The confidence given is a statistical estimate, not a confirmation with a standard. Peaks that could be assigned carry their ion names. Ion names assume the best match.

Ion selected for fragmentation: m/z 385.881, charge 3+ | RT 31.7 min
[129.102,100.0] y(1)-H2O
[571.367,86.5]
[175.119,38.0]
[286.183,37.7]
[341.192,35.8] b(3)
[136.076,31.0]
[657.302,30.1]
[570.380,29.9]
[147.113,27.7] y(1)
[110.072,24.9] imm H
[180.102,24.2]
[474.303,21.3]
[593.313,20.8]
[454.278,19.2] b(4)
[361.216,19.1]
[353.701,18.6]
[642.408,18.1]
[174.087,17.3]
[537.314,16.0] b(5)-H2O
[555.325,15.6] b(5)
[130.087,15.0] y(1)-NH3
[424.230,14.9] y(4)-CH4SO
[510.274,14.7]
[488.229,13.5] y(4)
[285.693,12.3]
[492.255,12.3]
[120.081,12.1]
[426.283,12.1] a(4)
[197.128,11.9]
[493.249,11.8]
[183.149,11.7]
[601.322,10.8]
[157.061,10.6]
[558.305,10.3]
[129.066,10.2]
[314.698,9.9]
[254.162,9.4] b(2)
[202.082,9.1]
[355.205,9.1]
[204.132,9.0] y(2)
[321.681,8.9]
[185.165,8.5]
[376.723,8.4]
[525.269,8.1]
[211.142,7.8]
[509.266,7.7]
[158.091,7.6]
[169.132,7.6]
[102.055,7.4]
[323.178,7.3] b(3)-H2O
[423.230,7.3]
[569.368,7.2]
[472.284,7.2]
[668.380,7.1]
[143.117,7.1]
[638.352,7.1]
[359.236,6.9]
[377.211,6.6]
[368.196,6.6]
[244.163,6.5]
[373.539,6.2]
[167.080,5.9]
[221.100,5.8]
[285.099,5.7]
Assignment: RPSLTIM[Oxidation]HGK, very high, 99%
Molecular formula: C49H86N16O14S
Intensity explained: 31%
Bonds covered: 7 of 9
Taxon: Mus musculus
Order not shown by the fragments: R1-P2, M7-H8

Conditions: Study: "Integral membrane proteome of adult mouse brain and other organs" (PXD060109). The sample material stems from Mus musculus. Conditions of this sample: genotype: wild type; material: forebrain; extract: integral membrane fraction (carbonate-extracted); time: adult. Peptides were produced with trypsin as the protease.